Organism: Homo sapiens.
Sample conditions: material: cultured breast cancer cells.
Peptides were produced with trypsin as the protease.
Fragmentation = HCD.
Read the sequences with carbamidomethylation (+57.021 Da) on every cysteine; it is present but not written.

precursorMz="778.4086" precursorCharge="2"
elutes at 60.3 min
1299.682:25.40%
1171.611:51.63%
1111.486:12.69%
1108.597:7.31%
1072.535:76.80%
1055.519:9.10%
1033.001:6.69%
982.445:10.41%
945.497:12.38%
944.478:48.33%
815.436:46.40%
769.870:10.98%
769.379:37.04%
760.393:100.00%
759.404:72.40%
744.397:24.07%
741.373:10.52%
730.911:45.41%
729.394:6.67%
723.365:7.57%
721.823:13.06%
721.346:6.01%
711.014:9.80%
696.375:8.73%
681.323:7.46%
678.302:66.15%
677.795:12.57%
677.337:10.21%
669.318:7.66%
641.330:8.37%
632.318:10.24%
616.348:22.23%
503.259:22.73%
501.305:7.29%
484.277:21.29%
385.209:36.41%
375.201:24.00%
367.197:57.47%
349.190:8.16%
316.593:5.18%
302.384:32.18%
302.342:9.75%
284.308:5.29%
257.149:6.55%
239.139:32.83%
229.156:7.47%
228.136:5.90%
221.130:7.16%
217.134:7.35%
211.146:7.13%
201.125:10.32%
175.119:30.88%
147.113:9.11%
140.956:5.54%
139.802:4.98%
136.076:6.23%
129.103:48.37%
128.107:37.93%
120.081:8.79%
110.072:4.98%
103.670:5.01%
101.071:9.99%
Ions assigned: 175.12 is y1, 375.20 is y3, 503.26 is y4, 616.35 is y5, 744.40 is y6, 815.44 is y7, 944.48 is y8, 1072.54 is y9, 1171.61 is y10, 1299.68 is y11, 257.15 is b2, 385.21 is b3, 484.28 is b4, 741.37 is b6, 1055.52 is y9-NH3, 641.33 is y11-H2O++, 239.14 is b2-H2O, 367.20 is b3-H2O, 723.37 is b6-H2O, 128.11 is a1, 229.16 is a2, 228.14 is QV internal, 101.07 is imm(Q)
Suggested sequence: [Acetyl]-LTQVQEAQLQAER
P(correct): 99%
Other possibilities: none close
Modifications: acetylation on the N-terminus
Molecular formula: C65H110N20O24
Precursor mass error: +1.6 ppm
Organism: Homo sapiens
Order not shown by the fragments: L1-T2, A11-E12